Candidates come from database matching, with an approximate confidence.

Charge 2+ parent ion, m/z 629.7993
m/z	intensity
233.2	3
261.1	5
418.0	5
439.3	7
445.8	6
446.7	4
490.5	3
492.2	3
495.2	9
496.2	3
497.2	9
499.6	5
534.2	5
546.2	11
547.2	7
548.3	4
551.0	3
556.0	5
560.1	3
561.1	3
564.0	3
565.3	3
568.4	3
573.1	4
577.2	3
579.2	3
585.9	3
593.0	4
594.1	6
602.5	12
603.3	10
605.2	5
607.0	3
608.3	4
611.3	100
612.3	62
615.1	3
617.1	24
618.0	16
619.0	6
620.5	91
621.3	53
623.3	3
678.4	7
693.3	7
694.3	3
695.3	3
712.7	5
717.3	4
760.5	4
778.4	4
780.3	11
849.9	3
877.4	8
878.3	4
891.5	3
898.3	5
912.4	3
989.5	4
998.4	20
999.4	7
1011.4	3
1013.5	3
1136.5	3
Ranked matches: {"IFSMSFGQDAR": "99%"}
Modifications: none | Monoisotopic mass: 1257.5812 Da | Matched intensity: 27% | Bonds covered: 6 of 10 | Source protein: Subtilase-like serine protease (VLE, A9ZNH0) | Protein positions: 355-365 | Observed mass: 1257.584 Da
Ion assignments: 546.2 (y5) | 693.3 (y6 +F) | 780.3 (y7 +S) | 998.4 (y9 +SM) | 499.6 (y9++) | 261.1 (b2 +IF) | 898.3 (b8) | 1013.5 (b9 +D) | 233.2 (a2) | 620.5 (precursor-H2O++) | 694.3 (y6 13C) | 999.4 (y9 13C)

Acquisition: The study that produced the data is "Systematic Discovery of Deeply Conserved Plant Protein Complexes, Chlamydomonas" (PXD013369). The sample material stems from Chlamydomonas reinhardtii. Recorded for this sample: run type: fraction series; strain: UTEX 2337 (cell wall-less); material: whole cells; extract: nuclear extract (CelLytic PN kit); method: size exclusion fractionation (BioSep-SEC-s4000), Orbitrap Fusion; fraction: 14. enzyme=trypsin. Fragments were measured at unit resolution, so match them within 0.5 m/z.